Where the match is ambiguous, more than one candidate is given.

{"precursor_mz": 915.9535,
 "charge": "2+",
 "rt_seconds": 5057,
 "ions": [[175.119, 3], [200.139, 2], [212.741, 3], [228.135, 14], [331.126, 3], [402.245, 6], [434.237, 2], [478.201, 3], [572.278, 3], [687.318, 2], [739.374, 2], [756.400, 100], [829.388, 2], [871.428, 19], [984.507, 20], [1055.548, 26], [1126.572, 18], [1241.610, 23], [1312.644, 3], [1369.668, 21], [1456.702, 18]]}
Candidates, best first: {"GGIFSGADAALDPQEQVR": 0.99}
Modified residues: none
Formula: C78H123N23O28
Calculated monoisotopic mass: 1829.8908 Da
Error: +0.9 ppm
Share of listed intensity explained: 96%
Bonds covered: 12 of 17
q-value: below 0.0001
Protein match: Carbamoyl phosphate synthase small chain (carA, A0A4Y4B5E5)
Position in protein: 144-161
Neutral mass: 1829.892 Da
Residues whose order the peaks leave open: G1-I3, P13-E15, Q16-V17
Peaks accounted for: {"y1": 175.119, "a3": 200.139, "b3": 228.135, "int. SGAD": 331.126, "y3": 402.245, "b7-H2O": 572.278, "y6-NH3": 739.374, "y6": 756.400, "b10-H2O": 829.388, "y7": 871.428, "y8": 984.507, "y9": 1055.548, "y10": 1126.572, "y11": 1241.610, "y12": 1312.644, "y13": 1369.668, "y14": 1456.702}

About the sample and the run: The sample was taken from Microbacterium sp. Experimental condition: strain: Viu2A. The peptides come from proteins digested with trypsin. Note that the instrument was Q Exactive HF.